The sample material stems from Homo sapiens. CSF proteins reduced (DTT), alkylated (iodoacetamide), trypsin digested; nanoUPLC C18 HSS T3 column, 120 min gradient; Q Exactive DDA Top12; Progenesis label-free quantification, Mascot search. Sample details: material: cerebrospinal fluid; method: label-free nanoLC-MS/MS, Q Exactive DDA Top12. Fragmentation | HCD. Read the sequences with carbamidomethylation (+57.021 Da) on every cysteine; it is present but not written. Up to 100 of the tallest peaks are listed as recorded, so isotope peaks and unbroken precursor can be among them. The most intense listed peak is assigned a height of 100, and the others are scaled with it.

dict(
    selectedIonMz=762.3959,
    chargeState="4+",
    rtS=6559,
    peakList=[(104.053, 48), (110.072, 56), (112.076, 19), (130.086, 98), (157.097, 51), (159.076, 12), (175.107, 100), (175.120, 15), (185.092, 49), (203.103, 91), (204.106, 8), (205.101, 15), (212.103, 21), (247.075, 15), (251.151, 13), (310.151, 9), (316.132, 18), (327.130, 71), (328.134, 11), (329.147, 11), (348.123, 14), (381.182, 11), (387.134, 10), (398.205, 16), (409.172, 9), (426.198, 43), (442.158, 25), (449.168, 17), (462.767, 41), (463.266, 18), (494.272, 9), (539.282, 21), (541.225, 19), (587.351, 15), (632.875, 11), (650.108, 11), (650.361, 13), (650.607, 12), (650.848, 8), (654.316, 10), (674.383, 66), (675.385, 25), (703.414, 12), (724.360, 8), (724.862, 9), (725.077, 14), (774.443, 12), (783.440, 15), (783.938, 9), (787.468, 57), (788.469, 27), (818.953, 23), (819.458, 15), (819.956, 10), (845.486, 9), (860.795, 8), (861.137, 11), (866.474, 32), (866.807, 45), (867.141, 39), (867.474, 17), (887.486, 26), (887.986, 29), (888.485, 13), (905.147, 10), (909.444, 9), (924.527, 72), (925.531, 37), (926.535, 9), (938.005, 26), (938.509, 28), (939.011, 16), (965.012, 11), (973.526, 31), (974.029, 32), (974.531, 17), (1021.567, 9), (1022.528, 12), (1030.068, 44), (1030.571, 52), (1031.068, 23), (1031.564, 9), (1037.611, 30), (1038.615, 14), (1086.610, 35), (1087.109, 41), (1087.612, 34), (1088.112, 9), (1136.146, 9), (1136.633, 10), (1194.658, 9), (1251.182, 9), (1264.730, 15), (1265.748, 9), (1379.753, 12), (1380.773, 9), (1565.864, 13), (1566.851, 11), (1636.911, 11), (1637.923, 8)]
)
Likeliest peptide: TTMDPNDVILATHASVDNLLHLSGLLER as its M+1 isotope
How sure: 0.60
Alternative assignments: TTMDPN(+0.98)DVILATHASVDNLLHLSGLLER [0.30]
The extra dalton could be deamidation or an isotope peak.
Protein: Beta-1,4-glucuronyltransferase 1 (B4GAT1, O43505)
Residues: 88-115
Protein's organism: Homo sapiens
Peak assignments, assuming the first:
m/z 175.120: y1
m/z 587.351: y5
m/z 674.383: y6
m/z 787.468: y7
m/z 924.527: y8
m/z 462.767: y8²⁺
m/z 1037.611: y9
m/z 1264.730: y11
m/z 632.875: y11²⁺
m/z 1379.753: y12
m/z 1565.864: y14
m/z 783.440: y14²⁺
m/z 1636.911: y15
m/z 818.953: y15²⁺
m/z 887.486: y16²⁺
m/z 938.005: y17²⁺
m/z 973.526: y18²⁺
m/z 1030.068: y19²⁺
m/z 1086.610: y20²⁺
m/z 1136.146: y21²⁺
m/z 866.474: y24³⁺
m/z 203.103: b2
m/z 449.168: b4
m/z 774.443: y14-H2O²⁺
m/z 965.012: y18-NH3²⁺
m/z 1021.567: y19-NH3²⁺
m/z 185.092: b2-H2O
m/z 316.132: b3-H2O
m/z 175.107: a2
m/z 159.076: int(AS)
m/z 212.103: int(PN)
m/z 247.075: int(MD)
m/z 251.151: int(LH)
m/z 310.151: int(ATH)
m/z 327.130: int(DPN)
m/z 329.147: int(NDV)
m/z 348.123: int(TMD)
m/z 426.198: int(PNDV)
m/z 442.158: int(DPND)
m/z 539.282: int(PNDVI)
m/z 104.053: imm(M)
m/z 110.072: imm(H)
m/z 204.106: b2 isotope
m/z 328.134: int(DPN) isotope
m/z 463.266: y8²⁺ isotope
m/z 675.385: y6 isotope
m/z 783.938: y14²⁺ isotope
m/z 788.469: y7 isotope
m/z 819.458: y15²⁺ isotope
m/z 819.956: y15²⁺ 2nd isotope
m/z 866.807: y24³⁺ isotope
m/z 867.141: y24³⁺ 2nd isotope
m/z 867.474: y24³⁺ 3rd isotope
m/z 887.986: y16²⁺ isotope
m/z 888.485: y16²⁺ 2nd isotope
m/z 925.531: y8 isotope
m/z 926.535: y8 2nd isotope
m/z 938.509: y17²⁺ isotope
m/z 939.011: y17²⁺ 2nd isotope
m/z 974.029: y18²⁺ isotope
m/z 974.531: y18²⁺ 2nd isotope
m/z 1030.571: y19²⁺ isotope
m/z 1031.068: y19²⁺ 2nd isotope
m/z 1031.564: y19²⁺ 3rd isotope
m/z 1038.615: y9 isotope
m/z 1087.109: y20²⁺ isotope
m/z 1087.612: y20²⁺ 2nd isotope
m/z 1088.112: y20²⁺ 3rd isotope
m/z 1637.923: y15 isotope